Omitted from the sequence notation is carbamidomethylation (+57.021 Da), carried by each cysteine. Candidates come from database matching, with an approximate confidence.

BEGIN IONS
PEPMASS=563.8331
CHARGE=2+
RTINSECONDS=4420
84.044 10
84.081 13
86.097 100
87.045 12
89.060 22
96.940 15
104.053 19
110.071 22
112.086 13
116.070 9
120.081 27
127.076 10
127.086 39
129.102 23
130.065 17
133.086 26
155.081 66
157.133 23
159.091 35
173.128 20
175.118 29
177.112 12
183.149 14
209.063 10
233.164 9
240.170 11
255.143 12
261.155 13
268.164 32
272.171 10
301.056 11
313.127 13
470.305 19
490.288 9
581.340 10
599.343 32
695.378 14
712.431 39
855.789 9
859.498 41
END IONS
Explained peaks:
84.044,imm(E-H2O)
86.097,imm(L/I)
112.086,imm(R-NH3)
120.081,imm(F)
127.086,a2
155.081,b2
175.118,y1
240.170,a3
255.143,y2-NH3
268.164,b3
272.171,y2
470.305,y4
581.340,y5-H2O
599.343,y5
712.431,y6
859.498,y7
Potential peptides:
* GPLFLEVVPR (confident)
Monoisotopic mass: 1125.6546 Da
Error: -2.6 ppm
Protein's organism: Nitrospira moscoviensis
Order taken from the database: G1-P2

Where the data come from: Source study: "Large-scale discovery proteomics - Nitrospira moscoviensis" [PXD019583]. Organism: Nitrospira moscoviensis. Recorded for this sample: run type: fraction series; strain: M-1; genome: NZ_CP011801.1; material: cells; medium: NOB mineral salts medium with nitrite; setting: membrane bioreactor, steady state; extract: soluble protein fraction, high pH reversed-phase fractionated; fraction: high pH fraction 7. Cleaved with trypsin. Data acquired on Q Exactive.